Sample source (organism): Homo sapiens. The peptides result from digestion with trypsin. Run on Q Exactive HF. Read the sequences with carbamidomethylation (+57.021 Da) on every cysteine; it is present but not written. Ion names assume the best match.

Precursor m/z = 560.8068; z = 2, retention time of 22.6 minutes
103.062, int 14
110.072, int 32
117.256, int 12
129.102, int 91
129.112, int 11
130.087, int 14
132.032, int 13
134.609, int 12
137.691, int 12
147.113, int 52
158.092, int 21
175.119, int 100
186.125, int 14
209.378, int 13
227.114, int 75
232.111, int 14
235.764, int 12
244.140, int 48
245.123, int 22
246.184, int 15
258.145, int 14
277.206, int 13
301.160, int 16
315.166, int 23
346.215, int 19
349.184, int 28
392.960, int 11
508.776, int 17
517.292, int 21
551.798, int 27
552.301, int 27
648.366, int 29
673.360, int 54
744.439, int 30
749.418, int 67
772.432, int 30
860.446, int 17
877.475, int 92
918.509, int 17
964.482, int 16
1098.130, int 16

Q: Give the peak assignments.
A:
y1: 175.119
y3: 349.184
y6: 648.366
y7: 749.418
y8: 877.475
y9(2+): 517.292
b2: 244.140
b6: 673.360
b7: 772.432
y1-NH3: 158.092
y2-NH3: 245.123
y8-NH3: 860.446
y9-NH3(2+): 508.776
b2-NH3: 227.114
a7: 744.439
precursor-H2O(2+): 551.798
precursor-NH3(2+): 552.301
imm R: 129.112

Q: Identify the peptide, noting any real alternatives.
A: SRQTSLVSSR (0.99)

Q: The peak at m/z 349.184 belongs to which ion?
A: For m/z 349.184, the assignment is y3: the last 3 residues (SSR), charge 1+.

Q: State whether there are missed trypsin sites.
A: The peptide has 1, after R2.